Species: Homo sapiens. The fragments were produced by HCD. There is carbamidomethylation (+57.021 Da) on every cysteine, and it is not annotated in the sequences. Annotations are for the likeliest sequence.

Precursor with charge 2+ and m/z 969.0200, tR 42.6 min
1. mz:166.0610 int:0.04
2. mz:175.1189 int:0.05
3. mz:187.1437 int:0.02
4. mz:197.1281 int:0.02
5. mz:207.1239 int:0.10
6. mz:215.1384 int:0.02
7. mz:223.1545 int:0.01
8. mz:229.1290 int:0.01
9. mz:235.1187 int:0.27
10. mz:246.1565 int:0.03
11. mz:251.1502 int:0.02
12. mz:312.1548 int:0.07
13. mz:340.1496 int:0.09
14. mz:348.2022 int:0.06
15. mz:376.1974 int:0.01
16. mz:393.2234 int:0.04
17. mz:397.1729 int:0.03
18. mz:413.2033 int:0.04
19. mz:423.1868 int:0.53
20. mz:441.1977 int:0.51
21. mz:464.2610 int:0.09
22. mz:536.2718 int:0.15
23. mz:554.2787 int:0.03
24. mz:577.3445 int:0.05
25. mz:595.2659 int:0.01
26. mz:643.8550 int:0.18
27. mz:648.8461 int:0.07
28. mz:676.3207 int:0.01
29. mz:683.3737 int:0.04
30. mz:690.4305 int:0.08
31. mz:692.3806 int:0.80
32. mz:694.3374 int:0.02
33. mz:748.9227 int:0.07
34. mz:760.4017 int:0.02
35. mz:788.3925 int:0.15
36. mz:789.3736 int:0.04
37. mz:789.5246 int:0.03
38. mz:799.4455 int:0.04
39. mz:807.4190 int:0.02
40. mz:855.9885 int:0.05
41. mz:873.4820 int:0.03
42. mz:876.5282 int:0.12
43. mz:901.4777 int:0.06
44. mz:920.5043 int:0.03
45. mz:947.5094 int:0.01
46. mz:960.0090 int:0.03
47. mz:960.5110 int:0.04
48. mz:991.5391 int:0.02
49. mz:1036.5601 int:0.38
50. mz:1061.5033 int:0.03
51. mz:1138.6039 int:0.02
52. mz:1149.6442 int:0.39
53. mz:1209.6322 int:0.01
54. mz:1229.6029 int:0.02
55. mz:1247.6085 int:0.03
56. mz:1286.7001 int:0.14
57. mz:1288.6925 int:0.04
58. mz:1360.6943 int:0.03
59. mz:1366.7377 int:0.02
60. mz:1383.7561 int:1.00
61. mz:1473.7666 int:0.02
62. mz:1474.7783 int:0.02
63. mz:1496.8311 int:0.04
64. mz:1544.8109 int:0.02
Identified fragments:
- 175.1189: y1+ +R
- 246.1565: y2+ +A
- 393.2234: y3+ +F
- 464.2610: y4+ +A
- 577.3445: y5+ +L
- 690.4305: y6+ +L
- 876.5282: y8+ +SV
- 1036.5601: y9+ +C
- 1149.6442: y10+ +L
- 1286.7001: y11+ +H
- 643.8550: y11++
- 1383.7561: y12+ +P
- 692.3806: y12++
- 1496.8311: y13+ +L
- 748.9227: y13++
- 799.4455: y14++ +T
- 855.9885: y15++ +I
- 340.1496: b3+ +(-17.03)-QDI
- 441.1977: b4+ +T
- 554.2787: b5+ +L
- 788.3925: b7+ +PH
- 901.4777: b8+ +L
- 1061.5033: b9+ +C
- 1247.6085: b11+ +SV
- 1360.6943: b12+ +L
- 1473.7666: b13+ +L
- 1544.8109: b14+ +A
- 229.1290: y2-NH3+
- 376.1974: y3-NH3+
- 1366.7377: y12-NH3+
- 683.3737: y12-H2O++
- 423.1868: b4-H2O+
- 536.2718: b5-H2O+
- 1229.6029: b11-H2O+
- 312.1548: a3+
- 413.2033: a4+
- 760.4017: a7+
- 873.4820: a8+
- 960.0090: precursor-H2O++
- 960.5110: precursor-NH3++
- 187.1437: int IT-CO
- 197.1281: int IT-H2O
- 207.1239: int PH-CO
- 215.1384: int IT
- 223.1545: int HL-CO
- 235.1187: int PH
- 251.1502: int HL
- 348.2022: int LPH
- 595.2659: int PHLCS
- 694.3374: int PHLCSV
- 1474.7783: b13+ 13C
Plausible peptides:
  (-17.03)-QDITLPHLCSVLLAFAR, probability 99%
Calculated monoisotopic mass: 1936.0241 Da
Mass error: +0.7 ppm
Cleavages seen: 14 of 16
Order taken from the database: Q1-D2, S10-V11